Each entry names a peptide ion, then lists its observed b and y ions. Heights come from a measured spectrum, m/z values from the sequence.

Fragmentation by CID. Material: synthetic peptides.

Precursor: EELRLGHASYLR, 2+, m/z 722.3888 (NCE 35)
259.092 Th, 1 (b2);
288.203 Th, 1 (y2);
349.695 Th, 1 (b6++);
372.177 Th, 1 (b3);
373.701 Th, 1 (y6++);
402.212 Th, 1 (y7++);
418.225 Th, 1 (b7++);
451.266 Th, 1 (y3);
453.743 Th, 1 (b8++);
458.754 Th, 1 (y8++);
497.259 Th, 2 (b9++);
528.278 Th, 4 (b4);
536.804 Th, 1 (y9++);
538.298 Th, 2 (y4);
578.791 Th, 3 (b10++);
593.346 Th, 100 (y10++);
609.336 Th, 4 (y5);
635.333 Th, 2 (b11++);
641.362 Th, 1 (b5);
657.867 Th, 20 (y11++);
698.383 Th, 2 (b6);
746.394 Th, 3 (y6);
803.416 Th, 9 (y7);
835.442 Th, 2 (b7);
906.479 Th, 2 (b8);
916.500 Th, 12 (y8);
993.511 Th, 1 (b9);
1072.601 Th, 1 (y9);
1156.575 Th, 2 (b10);
1185.685 Th, 1 (y10);
1269.659 Th, 6 (b11);
1314.728 Th, 1 (y11)

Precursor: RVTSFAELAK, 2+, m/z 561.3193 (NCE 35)
218.150 Th, 7 (y2);
256.177 Th, 1 (b2);
266.160 Th, 2 (y5++);
296.166 Th, 2 (b5++);
331.234 Th, 16 (y3);
331.685 Th, 16 (b6++);
357.224 Th, 5 (b3);
383.211 Th, 13 (y7++);
396.206 Th, 5 (b7++);
444.257 Th, 15 (b4);
452.748 Th, 100 (b8++);
460.277 Th, 10 (y4);
483.269 Th, 2 (y9++);
488.267 Th, 6 (b9++);
531.314 Th, 14 (y5);
591.325 Th, 6 (b5);
662.362 Th, 11 (b6);
678.382 Th, 3 (y6);
765.414 Th, 3 (y7);
791.405 Th, 48 (b7);
866.462 Th, 3 (y8);
904.489 Th, 39 (b8);
965.530 Th, 3 (y9);
975.526 Th, 52 (b9)

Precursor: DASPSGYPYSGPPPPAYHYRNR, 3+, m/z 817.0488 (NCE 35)
274.103 Th, 1 (b3);
304.667 Th, 1 (y4++);
371.156 Th, 1 (b4);
373.196 Th, 1 (y5++);
445.263 Th, 1 (y3);
454.728 Th, 1 (y6++);
458.188 Th, 1 (b5);
490.246 Th, 1 (y7++);
515.210 Th, 1 (b6);
538.773 Th, 1 (y8++);
587.299 Th, 3 (y9++);
608.326 Th, 1 (y4);
635.826 Th, 1 (y10++);
678.273 Th, 8 (b7);
684.352 Th, 8 (y11++);
712.863 Th, 10 (y12++);
745.385 Th, 1 (y5);
756.379 Th, 4 (y13++);
775.326 Th, 1 (b8);
837.910 Th, 3 (y14++);
886.437 Th, 100 (y15++);
908.449 Th, 1 (y6);
921.410 Th, 1 (b18++);
938.389 Th, 1 (b9);
967.968 Th, 9 (y16++);
979.486 Th, 1 (y7);
996.479 Th, 10 (y17++);
1002.942 Th, 1 (b19++);
1025.421 Th, 1 (b10);
1039.995 Th, 9 (y18++);
1080.992 Th, 1 (b20++);
1082.443 Th, 1 (b11);
1088.522 Th, 60 (y19++);
1132.038 Th, 7 (y20++);
1167.556 Th, 1 (y21++);
1173.591 Th, 1 (y9);
1179.495 Th, 1 (b12);
1276.548 Th, 1 (b13);
1367.697 Th, 1 (y11);
1373.601 Th, 1 (b14);
1511.750 Th, 1 (y13);
1541.691 Th, 1 (b16);
1704.754 Th, 1 (b17);
1841.813 Th, 1 (b18)

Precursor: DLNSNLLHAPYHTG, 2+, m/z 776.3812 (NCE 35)
229.118 Th, 1 (b2);
314.146 Th, 11 (y3);
343.161 Th, 3 (b3);
430.193 Th, 5 (b4);
448.225 Th, 1 (y8++);
454.235 Th, 1 (b8++);
477.209 Th, 3 (y4);
538.280 Th, 3 (b10++);
544.236 Th, 5 (b5);
561.788 Th, 2 (y10++);
574.262 Th, 70 (y5);
605.304 Th, 9 (y11++);
619.812 Th, 1 (b11++);
645.299 Th, 59 (y6);
657.320 Th, 23 (b6);
662.326 Th, 24 (y12++);
688.341 Th, 56 (b12++);
718.868 Th, 37 (y13++);
738.865 Th, 68 (b13++);
770.404 Th, 1 (b7);
782.358 Th, 21 (y7);
895.442 Th, 31 (y8);
907.463 Th, 55 (b8);
978.500 Th, 100 (b9);
1008.526 Th, 13 (y9);
1075.553 Th, 6 (b10);
1122.569 Th, 8 (y10);
1209.601 Th, 7 (y11);
1238.616 Th, 34 (b11);
1323.644 Th, 3 (y12);
1375.675 Th, 2 (b12);
1436.728 Th, 1 (y13)

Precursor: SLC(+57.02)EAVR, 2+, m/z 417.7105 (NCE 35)
175.119 Th, 7 (y1);
201.123 Th, 28 (b2);
274.187 Th, 5 (y2);
317.652 Th, 52 (y5++);
345.224 Th, 14 (y3);
361.154 Th, 21 (b3);
374.195 Th, 4 (y6++);
474.267 Th, 24 (y4);
490.197 Th, 8 (b4);
561.234 Th, 3 (b5);
634.298 Th, 100 (y5);
660.302 Th, 4 (b6);
747.382 Th, 1 (y6)

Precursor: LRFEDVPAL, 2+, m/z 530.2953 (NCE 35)
203.139 Th, 1 (y2);
270.192 Th, 1 (b2);
300.192 Th, 68 (y3);
331.169 Th, 1 (b5++);
380.703 Th, 1 (b6++);
399.260 Th, 4 (y4);
417.261 Th, 1 (b3);
429.229 Th, 18 (b7++);
464.748 Th, 33 (b8++);
514.287 Th, 1 (y5);
546.303 Th, 1 (b4);
643.330 Th, 1 (y6);
661.330 Th, 3 (b5);
760.399 Th, 100 (b6);
790.398 Th, 1 (y7);
857.452 Th, 1 (b7);
928.489 Th, 13 (b8);
946.499 Th, 1 (y8)

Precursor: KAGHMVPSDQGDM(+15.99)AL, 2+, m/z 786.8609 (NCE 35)
257.161 Th, 1 (b3);
350.174 Th, 3 (y3);
361.194 Th, 1 (b7++);
394.220 Th, 3 (b4);
462.224 Th, 1 (b9++);
465.201 Th, 1 (y4);
522.223 Th, 2 (y5);
525.260 Th, 9 (b5);
526.253 Th, 3 (b10++);
612.277 Th, 3 (b12++);
624.329 Th, 93 (b6);
650.281 Th, 15 (y6);
685.795 Th, 24 (b13++);
687.295 Th, 2 (y13++);
721.314 Th, 48 (b14++);
721.381 Th, 48 (b7);
765.308 Th, 3 (y7);
808.413 Th, 2 (b8);
852.340 Th, 3 (y8);
923.440 Th, 24 (b9);
949.393 Th, 100 (y9);
1048.462 Th, 9 (y10);
1051.499 Th, 7 (b10);
1108.520 Th, 1 (b11);
1179.502 Th, 3 (y11);
1223.547 Th, 11 (b12);
1316.561 Th, 1 (y12);
1373.582 Th, 2 (y13);
1444.620 Th, 4 (y14)

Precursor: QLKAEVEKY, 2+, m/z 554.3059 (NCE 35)
182.081 Th, 41 (y1);
221.145 Th, 1 (b4++);
242.150 Th, 14 (b2);
310.176 Th, 96 (y2);
334.169 Th, 1 (y5++);
335.200 Th, 2 (b6++);
370.245 Th, 7 (b3);
399.721 Th, 5 (b7++);
433.735 Th, 37 (y7++);
439.219 Th, 38 (y3);
441.282 Th, 17 (b4);
490.277 Th, 14 (y8++);
538.287 Th, 69 (y4);
570.325 Th, 19 (b5);
667.330 Th, 36 (y5);
669.393 Th, 23 (b6);
738.367 Th, 78 (y6);
798.436 Th, 100 (b7);
866.462 Th, 84 (y7);
926.531 Th, 24 (b8);
979.546 Th, 1 (y8)

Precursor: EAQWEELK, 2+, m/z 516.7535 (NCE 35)
147.113 Th, 3 (y1);
201.087 Th, 2 (b2);
260.197 Th, 23 (y2);
329.146 Th, 3 (b3);
352.684 Th, 1 (y5++);
389.239 Th, 44 (y3);
416.714 Th, 17 (y6++);
452.232 Th, 2 (y7++);
644.267 Th, 1 (b5);
704.361 Th, 100 (y5);
773.310 Th, 6 (b6);
832.420 Th, 9 (y6);
886.394 Th, 6 (b7);
903.457 Th, 1 (y7)